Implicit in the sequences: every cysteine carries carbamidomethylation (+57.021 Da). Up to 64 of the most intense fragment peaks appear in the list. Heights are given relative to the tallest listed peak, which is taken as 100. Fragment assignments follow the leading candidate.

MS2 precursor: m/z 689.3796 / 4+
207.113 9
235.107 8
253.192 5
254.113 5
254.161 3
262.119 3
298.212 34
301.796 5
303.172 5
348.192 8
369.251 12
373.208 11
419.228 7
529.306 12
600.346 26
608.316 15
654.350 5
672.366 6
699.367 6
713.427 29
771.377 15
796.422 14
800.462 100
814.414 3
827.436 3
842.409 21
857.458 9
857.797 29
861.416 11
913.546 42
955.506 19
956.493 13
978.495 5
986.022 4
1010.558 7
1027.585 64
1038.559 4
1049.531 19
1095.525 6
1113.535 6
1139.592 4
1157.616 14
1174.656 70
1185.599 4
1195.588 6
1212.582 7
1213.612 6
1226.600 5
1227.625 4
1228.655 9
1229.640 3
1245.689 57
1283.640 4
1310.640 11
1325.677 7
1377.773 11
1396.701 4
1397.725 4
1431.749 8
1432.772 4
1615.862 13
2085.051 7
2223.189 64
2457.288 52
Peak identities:
internal AY-CO 207.113
internal AY 235.107
internal PR 254.161
internal FN 262.119
b3 298.212
internal LAY 348.192
b4 369.251
y3 373.208
y4 529.306
y5 600.346
internal PRPEQ 608.316
y6 713.427
y7 800.462
y23^3+ 857.458
y8 913.546
y9-NH3 1010.558
y9 1027.585
y10 1174.656
y11-NH3 1228.655
y11 1245.689
y15 1615.862
y20 2223.189
y22 2457.288
First choice: AILAYPRPEQPSSVAFNLSLARPEK (confident, 99%)
Modifications: none | Formula: C125H200N34O36 | Calculated monoisotopic mass: 2753.4864 Da | Precursor error: +1.0 ppm | Explained intensity: 67% | Bonds covered: 14 of 24 | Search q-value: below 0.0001 | Source protein: Nucleoporin NUP37 (SMACR_12120, A0A8S8ZJ34) | Protein's organism: Sordaria macrospora | Order not shown by the fragments: A1-I2, P6-Q10, P11-V14, P23-K25

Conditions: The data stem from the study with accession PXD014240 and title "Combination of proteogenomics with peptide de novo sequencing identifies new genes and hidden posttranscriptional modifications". The sample was taken from Sordaria macrospora. The sample: strain: R19027 (wild type); genotype: wild type; genome: PRJNA391581; material: mycelium; time: 7 days; medium: BMM liquid medium; method: trypsin digestion, pH 8. Enzyme used for proteolysis: trypsin.